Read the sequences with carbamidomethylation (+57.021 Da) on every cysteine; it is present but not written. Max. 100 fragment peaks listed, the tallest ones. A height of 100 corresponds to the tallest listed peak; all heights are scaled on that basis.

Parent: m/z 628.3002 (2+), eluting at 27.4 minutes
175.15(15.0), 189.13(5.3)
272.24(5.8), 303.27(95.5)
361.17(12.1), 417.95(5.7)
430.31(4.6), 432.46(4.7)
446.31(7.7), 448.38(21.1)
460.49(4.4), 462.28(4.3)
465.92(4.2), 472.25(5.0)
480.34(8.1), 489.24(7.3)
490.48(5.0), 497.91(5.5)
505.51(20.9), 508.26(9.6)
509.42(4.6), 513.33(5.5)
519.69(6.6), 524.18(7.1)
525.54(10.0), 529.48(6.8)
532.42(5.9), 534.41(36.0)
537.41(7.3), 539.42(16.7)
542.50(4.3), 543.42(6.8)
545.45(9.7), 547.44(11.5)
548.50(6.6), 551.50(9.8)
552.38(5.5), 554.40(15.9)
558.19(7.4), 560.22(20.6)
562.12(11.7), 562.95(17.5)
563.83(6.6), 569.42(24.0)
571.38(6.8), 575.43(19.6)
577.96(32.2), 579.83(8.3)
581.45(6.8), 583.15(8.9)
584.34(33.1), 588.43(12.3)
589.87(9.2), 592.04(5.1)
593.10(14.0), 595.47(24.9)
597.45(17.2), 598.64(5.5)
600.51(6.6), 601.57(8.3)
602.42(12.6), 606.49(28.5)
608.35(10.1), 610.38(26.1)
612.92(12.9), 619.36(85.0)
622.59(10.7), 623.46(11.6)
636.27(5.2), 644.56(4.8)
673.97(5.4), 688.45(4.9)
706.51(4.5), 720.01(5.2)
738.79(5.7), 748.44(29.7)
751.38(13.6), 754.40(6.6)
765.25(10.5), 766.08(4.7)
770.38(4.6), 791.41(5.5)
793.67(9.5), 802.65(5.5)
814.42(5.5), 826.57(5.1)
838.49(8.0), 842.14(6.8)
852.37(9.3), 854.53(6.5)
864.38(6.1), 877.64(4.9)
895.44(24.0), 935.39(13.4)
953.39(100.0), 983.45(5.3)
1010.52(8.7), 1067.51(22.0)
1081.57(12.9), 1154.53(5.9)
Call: TSGDFKDSDKR
How sure: 99%
Modified residues: none | Formula: C51H82N16O21 | Share of listed intensity explained: 43% | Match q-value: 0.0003 | Neutral mass: 1254.586 Da | Order not shown by the fragments: none
Fragment annotation: 175.15 = y1 | 189.13 = b2 | 303.27 = y2 | 361.17 = b4 | 448.38 = y7++ | 508.26 = b5 | 534.41 = y9++ | 577.96 = y10++ | 608.35 = a6 | 619.36 = precursor-H2O++ | 636.27 = b6 | 748.44 = y6 | 751.38 = b7 | 838.49 = b8 | 895.44 = y7 | 935.39 = b9-H2O | 953.39 = b9 | 1010.52 = y8 | 1067.51 = y9 | 1081.57 = b10 | 1154.53 = y10

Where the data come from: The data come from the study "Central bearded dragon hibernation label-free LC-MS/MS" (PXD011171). Species sampled: Pogona vitticeps. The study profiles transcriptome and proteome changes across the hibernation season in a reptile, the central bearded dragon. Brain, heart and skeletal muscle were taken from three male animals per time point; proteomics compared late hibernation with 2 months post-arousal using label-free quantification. Protease for the digest: trypsin. The instrument was Orbitrap Fusion Lumos. Fragments were measured at unit resolution, so match them within 0.5 m/z.